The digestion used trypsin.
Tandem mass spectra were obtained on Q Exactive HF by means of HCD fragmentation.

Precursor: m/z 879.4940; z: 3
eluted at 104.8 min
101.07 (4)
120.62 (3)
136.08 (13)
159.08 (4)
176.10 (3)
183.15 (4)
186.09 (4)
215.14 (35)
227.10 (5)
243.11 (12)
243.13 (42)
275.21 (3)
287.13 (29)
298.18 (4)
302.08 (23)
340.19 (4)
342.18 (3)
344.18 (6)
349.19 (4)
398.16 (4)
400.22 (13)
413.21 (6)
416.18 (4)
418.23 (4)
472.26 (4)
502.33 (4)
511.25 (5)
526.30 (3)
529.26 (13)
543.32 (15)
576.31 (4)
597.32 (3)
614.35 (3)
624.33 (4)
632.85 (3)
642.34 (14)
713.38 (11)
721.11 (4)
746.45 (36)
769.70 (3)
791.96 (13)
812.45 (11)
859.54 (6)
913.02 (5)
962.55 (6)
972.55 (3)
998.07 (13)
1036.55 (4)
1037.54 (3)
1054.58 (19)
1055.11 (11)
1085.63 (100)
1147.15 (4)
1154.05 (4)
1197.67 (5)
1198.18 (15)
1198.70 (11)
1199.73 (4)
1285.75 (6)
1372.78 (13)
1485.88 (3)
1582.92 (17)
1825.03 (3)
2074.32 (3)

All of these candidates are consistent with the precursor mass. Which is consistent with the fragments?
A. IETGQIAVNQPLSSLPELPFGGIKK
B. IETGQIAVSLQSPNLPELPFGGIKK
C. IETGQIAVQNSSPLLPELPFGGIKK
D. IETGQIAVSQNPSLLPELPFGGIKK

Answer: A, IETGQIAVNQPLSSLPELPFGGIKK.

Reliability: 99%
Annotated peaks:
  275.21 y2 +KK
  502.33 y5 +GGI
  746.45 y7 +PF
  859.54 y8 +L
  1085.63 y10 +PE
  543.32 y10²⁺
  1198.70 y11 +L
  1285.75 y12 +S
  1372.78 y13 +S
  1485.88 y14 +L
  1582.92 y15 +P
  791.96 y15²⁺
  1825.03 y17 +NQ
  913.02 y17²⁺
  962.55 y18²⁺ +V
  998.07 y19²⁺ +A
  1147.15 y22²⁺ +GQI
  1197.67 y23²⁺ +T
  243.13 b2 +IE
  344.18 b3 +T
  529.26 b5 +GQ
  642.34 b6 +I
  713.38 b7 +A
  812.45 b8 +V
  511.25 b5-H2O
  624.33 b6-H2O
  1036.55 b10-H2O
  1037.54 b10-NH3
  215.14 a2
  614.35 a6
  159.08 TG internal
  186.09 GQ internal
  227.10 PE internal
  243.11 NQ internal
  287.13 TGQ internal
  298.18 PLS internal
  340.19 LPE internal
  342.18 VNQ internal
  400.22 TGQI internal
  413.21 AVNQ internal
  416.18 ETGQ internal
  101.07 imm(Q)